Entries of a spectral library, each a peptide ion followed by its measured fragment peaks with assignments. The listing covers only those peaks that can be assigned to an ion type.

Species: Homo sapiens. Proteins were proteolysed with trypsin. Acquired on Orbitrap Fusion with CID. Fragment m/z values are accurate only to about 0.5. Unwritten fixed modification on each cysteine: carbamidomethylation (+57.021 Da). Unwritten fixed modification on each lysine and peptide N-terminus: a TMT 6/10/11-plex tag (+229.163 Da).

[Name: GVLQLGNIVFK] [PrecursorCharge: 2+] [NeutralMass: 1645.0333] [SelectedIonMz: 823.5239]
 Product m/z    abundance   Annotation
======================================
      358.30         0.25 a2 or y1-H2O
      376.28         0.43           y1
      499.25         0.52           b3
      523.43         0.91           y2
      622.39         0.31           y3
      849.50         0.23           y5
      906.61         0.63           y6
      911.59         0.52           b7
     1007.66         0.42       b8-NH3
     1024.65         1.00           b8
     1123.71         0.97           b9
     1147.77         0.30           y8
END
P(correct): 99%